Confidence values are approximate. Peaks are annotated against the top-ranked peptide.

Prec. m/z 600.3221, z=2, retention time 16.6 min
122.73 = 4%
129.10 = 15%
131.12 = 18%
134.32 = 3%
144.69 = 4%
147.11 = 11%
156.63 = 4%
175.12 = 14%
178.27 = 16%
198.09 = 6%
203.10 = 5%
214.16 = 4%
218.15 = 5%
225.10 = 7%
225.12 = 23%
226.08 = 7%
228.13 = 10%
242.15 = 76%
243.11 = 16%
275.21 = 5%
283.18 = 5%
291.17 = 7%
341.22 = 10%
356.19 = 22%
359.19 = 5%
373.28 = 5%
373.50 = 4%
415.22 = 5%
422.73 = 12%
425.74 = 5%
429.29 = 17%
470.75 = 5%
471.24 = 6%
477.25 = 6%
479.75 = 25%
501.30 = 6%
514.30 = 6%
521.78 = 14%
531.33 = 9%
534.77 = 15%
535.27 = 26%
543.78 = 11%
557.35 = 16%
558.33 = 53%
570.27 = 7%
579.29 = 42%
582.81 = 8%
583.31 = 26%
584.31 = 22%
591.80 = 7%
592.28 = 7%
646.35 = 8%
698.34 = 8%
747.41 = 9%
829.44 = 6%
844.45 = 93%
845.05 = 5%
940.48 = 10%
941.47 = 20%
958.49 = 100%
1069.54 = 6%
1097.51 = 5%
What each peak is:
  147.11 y1 +K
  275.21 y2 +K
  531.33 y4 +QQ
  646.35 y5 +D
  747.41 y6 +T
  844.45 y7 +P
  422.73 y7++
  958.49 y8 +N
  479.75 y8++
  543.78 y9++ +Q
  242.15 b2 +IQ
  356.19 b3 +N
  129.10 y1-H2O
  514.30 y4-NH3
  940.48 y8-H2O
  941.47 y8-NH3
  470.75 y8-H2O++
  471.24 y8-NH3++
  1069.54 y9-NH3
  534.77 y9-H2O++
  535.27 y9-NH3++
  225.12 b2-NH3
  214.16 a2
  243.11 int(QN)
  698.34 int(PTDQQK)
Putative peptide: IQNPTDQQKK (prob. 99%)
Elemental formula: C50H86N16O18
Monoisotopic mass: 1198.6306 Da
Bonds covered: 8 of 9
Protein match: Proliferation-associated protein 2G4 (Pa2g4, P50580)
Residues: 202-211
Protein's organism: Mus musculus
Cleavage: one end was not made by the enzyme
Order not shown by the fragments: none

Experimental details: The sample was taken from Mus musculus. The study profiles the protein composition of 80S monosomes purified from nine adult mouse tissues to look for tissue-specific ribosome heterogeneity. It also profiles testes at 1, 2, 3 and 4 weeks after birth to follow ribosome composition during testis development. Sample conditions: material: testis; time: adult; extract: 80S ribosome (monosome) proteins. Peptides were generated by digestion with trypsin. Recorded with HCD fragmentation (instrument: Orbitrap Fusion Lumos).